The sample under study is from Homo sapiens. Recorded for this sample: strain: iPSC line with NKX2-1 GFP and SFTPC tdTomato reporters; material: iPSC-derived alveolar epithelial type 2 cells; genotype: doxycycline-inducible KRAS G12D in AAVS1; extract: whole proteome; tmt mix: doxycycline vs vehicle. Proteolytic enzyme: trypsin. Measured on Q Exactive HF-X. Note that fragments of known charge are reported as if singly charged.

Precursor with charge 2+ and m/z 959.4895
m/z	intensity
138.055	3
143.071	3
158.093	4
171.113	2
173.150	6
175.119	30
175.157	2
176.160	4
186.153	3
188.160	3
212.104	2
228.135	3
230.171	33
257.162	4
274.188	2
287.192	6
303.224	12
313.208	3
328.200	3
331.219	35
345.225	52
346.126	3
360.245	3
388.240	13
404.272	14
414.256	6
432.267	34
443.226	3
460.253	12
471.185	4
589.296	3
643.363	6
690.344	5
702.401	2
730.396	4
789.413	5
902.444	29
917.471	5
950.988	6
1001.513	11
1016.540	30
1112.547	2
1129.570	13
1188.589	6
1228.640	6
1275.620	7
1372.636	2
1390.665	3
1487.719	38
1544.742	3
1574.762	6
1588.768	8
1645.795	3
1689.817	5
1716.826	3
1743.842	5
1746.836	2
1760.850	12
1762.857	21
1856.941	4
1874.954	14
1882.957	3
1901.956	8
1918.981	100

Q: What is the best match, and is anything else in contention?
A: [TMT6plex]-TTPNSGDVQVTEDAVR, 99%

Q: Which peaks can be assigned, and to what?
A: 158.093 (y1-NH3), 171.113 (int. AV), 175.119 (y1), 212.104 (int. PN), 228.135 (int. VQ), 230.171 (tag ion), 257.162 (y2-NH3), 274.188 (y2), 303.224 (a1), 328.200 (y3-NH3), 331.219 (b1), 345.225 (y3), 346.126 (int. TED), 404.272 (a2), 414.256 (b2-H2O), 432.267 (b2), 443.226 (y4-NH3), 460.253 (y4), 471.185 (int. PNSGD), 589.296 (y5), 643.363 (b4), 690.344 (y6), 702.401 (a5), 730.396 (b5), 789.413 (y7), 902.444 (b7), 917.471 (y8), 1001.513 (b8), 1016.540 (y9), 1112.547 (b9-NH3), 1129.570 (b9), 1188.589 (y11), 1228.640 (b10), 1275.620 (y12), 1372.636 (y13-NH3)